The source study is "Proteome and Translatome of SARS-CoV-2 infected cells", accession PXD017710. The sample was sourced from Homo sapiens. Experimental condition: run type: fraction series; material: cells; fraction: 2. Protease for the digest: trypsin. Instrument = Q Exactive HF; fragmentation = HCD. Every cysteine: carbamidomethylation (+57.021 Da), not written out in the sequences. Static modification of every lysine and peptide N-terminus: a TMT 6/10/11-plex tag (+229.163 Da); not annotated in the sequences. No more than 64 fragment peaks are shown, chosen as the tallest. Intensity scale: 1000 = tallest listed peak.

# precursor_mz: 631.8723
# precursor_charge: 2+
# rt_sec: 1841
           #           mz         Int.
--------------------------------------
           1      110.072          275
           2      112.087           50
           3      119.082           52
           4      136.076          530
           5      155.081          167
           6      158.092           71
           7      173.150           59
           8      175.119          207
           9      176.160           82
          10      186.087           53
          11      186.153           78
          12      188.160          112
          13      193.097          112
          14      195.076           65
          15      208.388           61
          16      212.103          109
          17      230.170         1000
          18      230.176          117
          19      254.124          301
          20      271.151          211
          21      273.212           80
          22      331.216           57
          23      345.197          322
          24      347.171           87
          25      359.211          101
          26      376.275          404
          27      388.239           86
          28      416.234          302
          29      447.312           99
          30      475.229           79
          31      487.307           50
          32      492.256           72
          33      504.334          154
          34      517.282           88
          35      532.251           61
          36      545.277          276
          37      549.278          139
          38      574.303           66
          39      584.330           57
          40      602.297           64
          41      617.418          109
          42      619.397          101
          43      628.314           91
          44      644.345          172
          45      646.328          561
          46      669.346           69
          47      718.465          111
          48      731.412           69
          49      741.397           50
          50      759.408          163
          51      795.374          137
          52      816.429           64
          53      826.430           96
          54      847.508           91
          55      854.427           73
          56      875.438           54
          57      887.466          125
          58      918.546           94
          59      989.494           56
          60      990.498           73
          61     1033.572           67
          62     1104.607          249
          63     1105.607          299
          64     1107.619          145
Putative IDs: {"DAETLQK": 0.99}
Modified residues: only the fixed ones; Formula: C49[13C]8H97N11[15N]2O18; Monoisotopic mass: 1261.7284 Da; Error: +1.3 ppm; Cleavages seen: 6 of 6
Fragment matches: 230.170 = whole tag; 345.197 = b1; 376.275 = y1; 388.239 = a2; 416.234 = b2; 487.307 = y2-NH3; 504.334 = y2; 517.282 = a3; 545.277 = b3; 617.418 = y3; 628.314 = b4-H2O; 646.328 = b4; 718.465 = y4; 731.412 = a5; 741.397 = b5-H2O; 759.408 = b5; 847.508 = y5; 887.466 = b6; 918.546 = y6